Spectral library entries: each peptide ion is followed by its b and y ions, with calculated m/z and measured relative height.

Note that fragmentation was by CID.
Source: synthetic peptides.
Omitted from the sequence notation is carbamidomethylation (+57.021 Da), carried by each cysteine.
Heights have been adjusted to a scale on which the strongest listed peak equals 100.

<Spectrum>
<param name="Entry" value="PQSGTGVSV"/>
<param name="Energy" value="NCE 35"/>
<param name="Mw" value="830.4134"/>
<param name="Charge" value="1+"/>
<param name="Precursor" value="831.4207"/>
<masses>313.151 361.208 370.172 462.256 471.220 519.277 528.241 606.309 627.310 714.342 734.368</masses>
<heights>22.41 1.72 10.35 3.45 34.47 8.62 12.07 53.47 100.00 36.21 6.90</heights>
<label>"b3" "y4" "b4" "y5" "b5" "y6" "b6" "y7" "b7" "b8" "y8"</label>
</Spectrum>

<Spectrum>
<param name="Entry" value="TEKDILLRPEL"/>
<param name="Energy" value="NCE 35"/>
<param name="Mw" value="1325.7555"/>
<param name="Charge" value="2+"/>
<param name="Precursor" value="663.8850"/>
<masses>231.098 358.197 359.193 474.219 485.290 514.298 533.816 548.840 587.304 598.338 613.361 627.382 700.388 740.466 813.472 853.551 968.578 969.573 1096.672</masses>
<heights>3.00 30.00 9.00 21.00 5.00 50.00 5.00 96.00 26.00 21.00 4.00 49.00 18.01 74.02 26.00 48.00 72.02 100.00 12.00</heights>
<label>"b2" "y3" "b3" "b4" "b8²⁺" "y4" "b9²⁺" "y9²⁺" "b5" "b10²⁺" "y10²⁺" "y5" "b6" "y6" "b7" "y7" "y8" "b8" "y9"</label>
</Spectrum>

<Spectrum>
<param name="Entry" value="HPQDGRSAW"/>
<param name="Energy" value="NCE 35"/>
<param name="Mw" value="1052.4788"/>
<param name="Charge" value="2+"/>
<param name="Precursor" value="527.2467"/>
<masses>235.119 425.202 458.717 478.204 576.289 691.327 819.374 916.427</masses>
<heights>23.68 2.63 100.00 5.26 10.53 10.53 15.78 10.53</heights>
<label>"b2" "b8²⁺" "y8²⁺" "b4" "y5" "b6" "y7" "y8"</label>
</Spectrum>

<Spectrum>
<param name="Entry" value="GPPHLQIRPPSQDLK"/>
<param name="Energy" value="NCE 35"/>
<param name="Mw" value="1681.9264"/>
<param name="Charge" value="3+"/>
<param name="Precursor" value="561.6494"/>
<masses>260.197 389.193 450.264 470.764 498.791 502.277 503.282 527.306 547.317 590.314 591.336 630.336 647.878 712.376 716.407 743.420 764.933 768.918 784.420 899.521</masses>
<heights>16.00 2.00 4.00 5.00 2.00 4.00 1.00 3.00 2.00 1.00 7.00 3.00 8.00 99.02 21.00 3.00 100.00 11.00 4.00 3.00</heights>
<label>"y2" "b4" "b8²⁺" "y8²⁺" "b9²⁺" "b5" "y4" "y9²⁺" "b10²⁺" "y5" "y10²⁺" "b6" "y11²⁺" "b13²⁺" "y12²⁺" "b7" "y13²⁺" "b14²⁺" "y7" "b8"</label>
</Spectrum>

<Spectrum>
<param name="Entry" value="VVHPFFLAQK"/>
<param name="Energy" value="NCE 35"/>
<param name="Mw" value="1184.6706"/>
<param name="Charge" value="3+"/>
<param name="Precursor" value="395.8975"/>
<masses>147.113 173.608 199.144 217.132 230.150 275.171 290.666 303.684 336.203 346.208 364.200 377.218 420.742 425.745 433.256 456.261 459.293 494.274 520.290 543.808 580.324 606.361 727.393 753.429 840.477 850.482 911.514</masses>
<heights>7.00 5.00 6.00 4.00 22.00 4.00 12.00 10.00 37.01 100.00 30.00 28.00 30.00 75.00 2.00 6.00 93.99 40.99 9.00 72.02 28.00 27.00 38.99 2.00 3.00 14.00 2.00</heights>
<label>"y1" "y3²⁺" "b2" "b4²⁺" "y4²⁺" "y2" "b5²⁺" "y5²⁺" "b3" "y3" "b6²⁺" "y6²⁺" "b7²⁺" "y7²⁺" "b4" "b8²⁺" "y4" "y8²⁺" "b9²⁺" "y9²⁺" "b5" "y5" "b6" "y6" "b7" "y7" "b8"</label>
</Spectrum>

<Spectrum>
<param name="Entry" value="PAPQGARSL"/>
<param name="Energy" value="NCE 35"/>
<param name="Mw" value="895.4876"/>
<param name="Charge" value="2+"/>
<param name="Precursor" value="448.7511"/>
<masses>169.097 364.706 383.204 400.225 503.294 631.352 728.405</masses>
<heights>5.00 100.00 2.00 3.00 4.00 1.00 21.00</heights>
<label>"b2" "y7²⁺" "b8²⁺" "y8²⁺" "y5" "y6" "y7"</label>
</Spectrum>

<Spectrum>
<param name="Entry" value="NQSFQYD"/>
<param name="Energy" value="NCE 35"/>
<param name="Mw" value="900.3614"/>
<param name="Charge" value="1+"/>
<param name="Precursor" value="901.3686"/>
<masses>330.141 425.167 477.209 572.235 605.268 659.267 768.331 787.326</masses>
<heights>3.00 10.00 5.00 10.00 37.99 18.01 100.00 4.00</heights>
<label>"b3" "y3" "b4" "y4" "b5" "y5" "b6" "y6"</label>
</Spectrum>

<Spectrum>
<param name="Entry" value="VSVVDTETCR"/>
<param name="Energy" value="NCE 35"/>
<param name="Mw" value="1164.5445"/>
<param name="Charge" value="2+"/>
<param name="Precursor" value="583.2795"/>
<masses>187.108 286.176 335.150 385.245 436.197 440.695 490.229 500.271 533.745 565.240 601.319 666.288 730.362 781.315 831.409 880.383 979.451 991.440 1066.483</masses>
<heights>6.00 15.00 6.00 22.00 18.99 1.00 33.01 13.00 7.00 25.00 3.00 31.01 6.00 100.00 2.00 71.00 23.00 3.00 5.00</heights>
<label>"b2" "b3" "y2" "b4" "y3" "y7²⁺" "y8²⁺" "b5" "y9²⁺" "y4" "b6" "y5" "b7" "y6" "b8" "y7" "y8" "b9" "y9"</label>
</Spectrum>